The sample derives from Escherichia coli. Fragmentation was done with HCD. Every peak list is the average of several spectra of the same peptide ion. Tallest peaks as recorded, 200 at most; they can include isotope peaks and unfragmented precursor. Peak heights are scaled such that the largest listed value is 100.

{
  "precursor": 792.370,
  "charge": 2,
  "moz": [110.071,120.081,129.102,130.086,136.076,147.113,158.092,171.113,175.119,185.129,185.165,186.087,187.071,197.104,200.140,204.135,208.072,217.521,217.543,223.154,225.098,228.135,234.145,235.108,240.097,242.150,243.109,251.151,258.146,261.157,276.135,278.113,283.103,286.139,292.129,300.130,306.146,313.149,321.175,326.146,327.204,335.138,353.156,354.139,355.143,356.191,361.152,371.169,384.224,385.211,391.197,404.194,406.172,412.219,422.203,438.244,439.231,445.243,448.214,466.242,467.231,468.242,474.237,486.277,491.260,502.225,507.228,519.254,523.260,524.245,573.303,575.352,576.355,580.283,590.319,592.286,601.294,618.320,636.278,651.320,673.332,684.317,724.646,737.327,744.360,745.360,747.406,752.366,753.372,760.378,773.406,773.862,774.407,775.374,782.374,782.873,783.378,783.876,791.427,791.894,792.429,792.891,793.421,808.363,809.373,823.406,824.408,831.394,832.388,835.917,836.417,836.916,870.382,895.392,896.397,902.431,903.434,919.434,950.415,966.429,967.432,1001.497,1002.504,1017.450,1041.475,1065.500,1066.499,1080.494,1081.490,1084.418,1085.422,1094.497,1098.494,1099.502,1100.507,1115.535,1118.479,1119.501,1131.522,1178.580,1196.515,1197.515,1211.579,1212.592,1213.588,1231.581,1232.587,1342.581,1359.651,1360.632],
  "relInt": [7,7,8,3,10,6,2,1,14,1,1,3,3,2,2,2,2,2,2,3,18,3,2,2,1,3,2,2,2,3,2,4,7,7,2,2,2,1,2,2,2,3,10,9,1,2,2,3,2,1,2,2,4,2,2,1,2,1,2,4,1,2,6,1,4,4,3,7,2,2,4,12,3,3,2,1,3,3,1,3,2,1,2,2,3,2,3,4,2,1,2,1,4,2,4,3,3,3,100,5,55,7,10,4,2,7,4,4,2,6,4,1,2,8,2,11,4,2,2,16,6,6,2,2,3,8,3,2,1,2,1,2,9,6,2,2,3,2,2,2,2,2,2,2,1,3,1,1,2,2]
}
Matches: {"SHQLTFADSEFSSK": "uncertain", "SHQLTFAN(deam)SEFSSK": "outside chance"}
What each peak is for the first candidate: 225.098 = b2 | 353.156 = b3 | 1098.494 = b10-H2O | 129.102 = y1-H2O | 110.071 = imm. H | 120.081 = imm. F | 147.113 = y1 | 1099.502 = b10-H2O iso1 | 466.242 = b4 | 130.086 = y1-NH3 | 1231.581 = y11 | 1100.507 = b10-H2O iso2 | 1359.651 = y12 | 1017.450 = y9 | 468.242 = y4 | 870.382 = y8 | 321.175 = y3 | 234.145 = y2 | 197.104 = a2 | 1360.632 = y12 iso1 | 684.317 = y6 | 438.244 = a4 | 1232.587 = y11 iso1